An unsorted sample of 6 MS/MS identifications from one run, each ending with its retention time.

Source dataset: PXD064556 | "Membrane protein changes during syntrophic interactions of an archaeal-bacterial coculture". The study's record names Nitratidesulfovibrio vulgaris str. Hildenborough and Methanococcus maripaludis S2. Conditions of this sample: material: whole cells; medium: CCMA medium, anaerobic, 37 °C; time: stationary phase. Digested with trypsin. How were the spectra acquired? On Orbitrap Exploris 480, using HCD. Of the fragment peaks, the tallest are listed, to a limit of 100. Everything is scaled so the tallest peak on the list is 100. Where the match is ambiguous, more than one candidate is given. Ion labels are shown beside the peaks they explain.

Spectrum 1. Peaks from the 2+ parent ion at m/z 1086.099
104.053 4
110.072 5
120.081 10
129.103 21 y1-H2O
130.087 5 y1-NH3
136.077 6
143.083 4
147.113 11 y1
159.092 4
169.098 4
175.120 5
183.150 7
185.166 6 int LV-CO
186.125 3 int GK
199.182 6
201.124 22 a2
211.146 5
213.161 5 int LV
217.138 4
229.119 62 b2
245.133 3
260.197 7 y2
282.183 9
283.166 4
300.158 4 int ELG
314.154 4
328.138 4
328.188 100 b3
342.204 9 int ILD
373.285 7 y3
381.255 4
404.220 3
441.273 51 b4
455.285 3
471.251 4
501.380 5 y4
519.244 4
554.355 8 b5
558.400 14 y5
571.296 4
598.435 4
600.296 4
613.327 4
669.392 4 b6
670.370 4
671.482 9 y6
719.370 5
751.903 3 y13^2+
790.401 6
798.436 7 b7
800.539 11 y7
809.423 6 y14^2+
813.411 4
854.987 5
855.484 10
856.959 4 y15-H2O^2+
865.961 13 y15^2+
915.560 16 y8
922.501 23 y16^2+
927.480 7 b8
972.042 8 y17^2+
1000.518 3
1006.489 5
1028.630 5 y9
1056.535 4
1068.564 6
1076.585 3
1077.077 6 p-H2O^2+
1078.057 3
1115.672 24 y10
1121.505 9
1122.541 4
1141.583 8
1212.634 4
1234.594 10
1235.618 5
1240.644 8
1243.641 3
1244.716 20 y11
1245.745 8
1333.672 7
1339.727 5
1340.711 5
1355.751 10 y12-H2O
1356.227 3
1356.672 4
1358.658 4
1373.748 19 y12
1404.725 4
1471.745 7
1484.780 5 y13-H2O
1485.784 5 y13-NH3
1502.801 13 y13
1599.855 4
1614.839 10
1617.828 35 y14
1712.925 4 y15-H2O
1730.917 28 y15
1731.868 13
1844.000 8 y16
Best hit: DLVILDEEESIDELGKLIK [very high, 99%]
tR = 49.1 min

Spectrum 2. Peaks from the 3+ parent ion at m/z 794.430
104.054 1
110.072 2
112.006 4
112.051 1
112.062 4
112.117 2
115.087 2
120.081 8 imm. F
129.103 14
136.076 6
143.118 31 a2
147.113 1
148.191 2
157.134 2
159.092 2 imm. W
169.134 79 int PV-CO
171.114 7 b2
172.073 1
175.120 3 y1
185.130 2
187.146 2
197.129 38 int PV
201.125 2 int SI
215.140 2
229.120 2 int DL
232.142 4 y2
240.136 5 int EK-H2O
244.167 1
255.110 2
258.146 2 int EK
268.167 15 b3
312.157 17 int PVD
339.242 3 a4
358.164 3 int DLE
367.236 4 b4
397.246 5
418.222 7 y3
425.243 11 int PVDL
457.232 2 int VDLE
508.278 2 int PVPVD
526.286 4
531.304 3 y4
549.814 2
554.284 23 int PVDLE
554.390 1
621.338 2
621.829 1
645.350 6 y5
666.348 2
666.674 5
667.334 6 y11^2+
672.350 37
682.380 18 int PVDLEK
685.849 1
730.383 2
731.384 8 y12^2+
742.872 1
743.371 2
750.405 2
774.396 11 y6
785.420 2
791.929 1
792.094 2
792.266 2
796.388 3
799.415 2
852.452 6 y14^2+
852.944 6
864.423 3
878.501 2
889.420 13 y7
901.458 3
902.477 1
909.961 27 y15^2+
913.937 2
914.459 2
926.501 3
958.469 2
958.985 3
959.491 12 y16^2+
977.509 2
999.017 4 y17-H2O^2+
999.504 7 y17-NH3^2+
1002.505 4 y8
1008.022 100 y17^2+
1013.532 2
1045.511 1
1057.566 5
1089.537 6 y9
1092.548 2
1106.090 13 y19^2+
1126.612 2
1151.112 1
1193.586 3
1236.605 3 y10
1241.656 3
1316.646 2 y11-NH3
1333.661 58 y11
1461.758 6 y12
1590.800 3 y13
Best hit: GIPVPVDLEKPFSIDENLWGR [very high, 99%]
tR = 43.0 min

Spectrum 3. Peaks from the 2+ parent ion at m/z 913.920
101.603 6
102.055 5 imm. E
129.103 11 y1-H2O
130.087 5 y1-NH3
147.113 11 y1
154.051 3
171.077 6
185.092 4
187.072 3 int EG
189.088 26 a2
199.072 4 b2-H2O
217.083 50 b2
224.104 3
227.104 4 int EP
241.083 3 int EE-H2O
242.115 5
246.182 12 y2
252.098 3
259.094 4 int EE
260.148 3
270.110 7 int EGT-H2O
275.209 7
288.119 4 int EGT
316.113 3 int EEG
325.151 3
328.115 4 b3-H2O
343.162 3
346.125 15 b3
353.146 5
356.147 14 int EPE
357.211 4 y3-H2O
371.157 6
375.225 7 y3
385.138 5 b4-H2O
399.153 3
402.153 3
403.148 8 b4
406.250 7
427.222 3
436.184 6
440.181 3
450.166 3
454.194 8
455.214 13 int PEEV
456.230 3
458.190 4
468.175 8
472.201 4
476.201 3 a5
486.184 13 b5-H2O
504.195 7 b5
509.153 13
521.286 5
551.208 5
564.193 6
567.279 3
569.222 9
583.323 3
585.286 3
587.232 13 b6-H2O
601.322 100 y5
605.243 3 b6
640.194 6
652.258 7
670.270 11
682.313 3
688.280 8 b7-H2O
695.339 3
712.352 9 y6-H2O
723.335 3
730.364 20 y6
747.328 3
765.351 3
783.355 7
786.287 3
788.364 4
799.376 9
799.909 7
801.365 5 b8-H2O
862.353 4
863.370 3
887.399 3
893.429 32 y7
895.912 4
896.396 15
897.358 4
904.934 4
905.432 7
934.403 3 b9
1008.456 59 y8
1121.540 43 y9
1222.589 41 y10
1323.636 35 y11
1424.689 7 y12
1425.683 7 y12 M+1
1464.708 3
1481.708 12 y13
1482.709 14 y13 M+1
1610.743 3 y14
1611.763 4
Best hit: SEEGTTTLDYEPEEVK [very high, 99%]
tR = 22.4 min

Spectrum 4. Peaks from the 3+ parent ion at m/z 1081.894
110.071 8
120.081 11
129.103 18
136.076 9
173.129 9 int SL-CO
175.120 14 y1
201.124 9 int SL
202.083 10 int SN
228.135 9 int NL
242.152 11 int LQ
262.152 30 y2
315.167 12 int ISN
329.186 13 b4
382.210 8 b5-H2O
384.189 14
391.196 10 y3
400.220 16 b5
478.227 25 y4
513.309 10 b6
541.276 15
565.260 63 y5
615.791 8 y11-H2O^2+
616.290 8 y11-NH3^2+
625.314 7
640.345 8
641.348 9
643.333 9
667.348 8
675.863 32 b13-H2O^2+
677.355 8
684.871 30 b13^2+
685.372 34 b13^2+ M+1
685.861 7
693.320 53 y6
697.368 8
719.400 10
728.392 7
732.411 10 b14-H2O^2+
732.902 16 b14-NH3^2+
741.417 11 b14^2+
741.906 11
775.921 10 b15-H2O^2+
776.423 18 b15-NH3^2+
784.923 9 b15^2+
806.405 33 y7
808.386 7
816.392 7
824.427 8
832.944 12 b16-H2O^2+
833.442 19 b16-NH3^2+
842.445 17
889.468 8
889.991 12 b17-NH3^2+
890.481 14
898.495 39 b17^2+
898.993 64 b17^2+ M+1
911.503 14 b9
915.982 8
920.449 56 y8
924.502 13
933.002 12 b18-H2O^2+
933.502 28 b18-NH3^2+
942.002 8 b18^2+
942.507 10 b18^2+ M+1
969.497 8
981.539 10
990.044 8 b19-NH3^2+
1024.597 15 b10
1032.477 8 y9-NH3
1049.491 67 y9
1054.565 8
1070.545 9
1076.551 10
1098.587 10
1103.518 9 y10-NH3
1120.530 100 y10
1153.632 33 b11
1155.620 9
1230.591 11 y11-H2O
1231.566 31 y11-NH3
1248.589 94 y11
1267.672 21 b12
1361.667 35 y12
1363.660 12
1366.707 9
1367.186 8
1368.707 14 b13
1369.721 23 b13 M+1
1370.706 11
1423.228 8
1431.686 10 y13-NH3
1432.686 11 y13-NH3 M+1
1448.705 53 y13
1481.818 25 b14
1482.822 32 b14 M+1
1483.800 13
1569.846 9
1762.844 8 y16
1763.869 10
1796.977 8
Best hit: ASLGALQNRLENTISNLSIQAENLQSSESR [very high, 99%]
tR = 46.0 min

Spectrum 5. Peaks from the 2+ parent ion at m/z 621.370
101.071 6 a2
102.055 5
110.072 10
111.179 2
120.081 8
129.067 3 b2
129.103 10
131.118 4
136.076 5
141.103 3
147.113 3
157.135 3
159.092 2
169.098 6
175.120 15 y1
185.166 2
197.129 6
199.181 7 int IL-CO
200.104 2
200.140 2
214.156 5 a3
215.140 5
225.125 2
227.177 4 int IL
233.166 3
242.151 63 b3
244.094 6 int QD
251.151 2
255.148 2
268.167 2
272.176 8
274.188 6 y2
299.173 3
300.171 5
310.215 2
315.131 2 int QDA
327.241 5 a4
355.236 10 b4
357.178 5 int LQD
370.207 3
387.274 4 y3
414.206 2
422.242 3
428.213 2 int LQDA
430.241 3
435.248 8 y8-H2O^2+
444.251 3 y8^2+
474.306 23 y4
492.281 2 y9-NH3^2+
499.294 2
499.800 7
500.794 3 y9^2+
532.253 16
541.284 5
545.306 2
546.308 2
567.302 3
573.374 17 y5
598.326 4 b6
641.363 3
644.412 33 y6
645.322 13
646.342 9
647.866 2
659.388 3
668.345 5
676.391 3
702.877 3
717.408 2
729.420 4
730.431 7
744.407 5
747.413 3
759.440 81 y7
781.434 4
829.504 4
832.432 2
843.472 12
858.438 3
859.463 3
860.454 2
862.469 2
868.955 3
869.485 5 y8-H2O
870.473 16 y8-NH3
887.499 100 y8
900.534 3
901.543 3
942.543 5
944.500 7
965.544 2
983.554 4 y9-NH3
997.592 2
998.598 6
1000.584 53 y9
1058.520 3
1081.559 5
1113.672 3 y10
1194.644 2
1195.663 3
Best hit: GAILQDAVSLVR [very high, 99%]
tR = 34.4 min

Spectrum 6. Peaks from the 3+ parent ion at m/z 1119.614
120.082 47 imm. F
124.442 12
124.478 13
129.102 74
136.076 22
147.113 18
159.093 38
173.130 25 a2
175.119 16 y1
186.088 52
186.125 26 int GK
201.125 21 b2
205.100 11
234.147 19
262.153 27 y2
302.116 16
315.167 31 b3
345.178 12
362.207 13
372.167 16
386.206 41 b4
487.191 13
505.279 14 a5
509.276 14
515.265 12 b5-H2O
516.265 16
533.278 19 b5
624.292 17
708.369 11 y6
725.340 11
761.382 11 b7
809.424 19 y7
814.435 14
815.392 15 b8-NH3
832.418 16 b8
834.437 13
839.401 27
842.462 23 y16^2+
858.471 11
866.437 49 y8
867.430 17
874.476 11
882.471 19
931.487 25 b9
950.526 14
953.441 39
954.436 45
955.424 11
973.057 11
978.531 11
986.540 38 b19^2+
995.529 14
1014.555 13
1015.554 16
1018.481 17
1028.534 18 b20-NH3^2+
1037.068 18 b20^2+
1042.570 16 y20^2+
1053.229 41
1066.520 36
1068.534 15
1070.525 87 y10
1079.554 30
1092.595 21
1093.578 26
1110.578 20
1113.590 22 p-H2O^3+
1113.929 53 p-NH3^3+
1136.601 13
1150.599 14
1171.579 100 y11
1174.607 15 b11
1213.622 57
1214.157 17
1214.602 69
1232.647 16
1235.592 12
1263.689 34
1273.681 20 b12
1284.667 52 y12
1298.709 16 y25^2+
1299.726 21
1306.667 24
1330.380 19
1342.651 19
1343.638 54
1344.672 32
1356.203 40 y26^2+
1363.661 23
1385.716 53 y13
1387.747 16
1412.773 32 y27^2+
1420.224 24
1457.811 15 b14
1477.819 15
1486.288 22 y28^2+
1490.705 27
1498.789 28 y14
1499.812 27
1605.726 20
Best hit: SLNAFLDAVKDVLASEGKLTLTGFGTFAVESR [high, 90%]
Probably co-isolated: GQWDFNFEFLNNTDFQSK (2+, m/z 1119.00): y1 147.113, b2 186.088, y2 234.147, y3 362.207, b3 372.167, y4 509.276, y8 953.441, y9 1066.520
tR = 57.0 min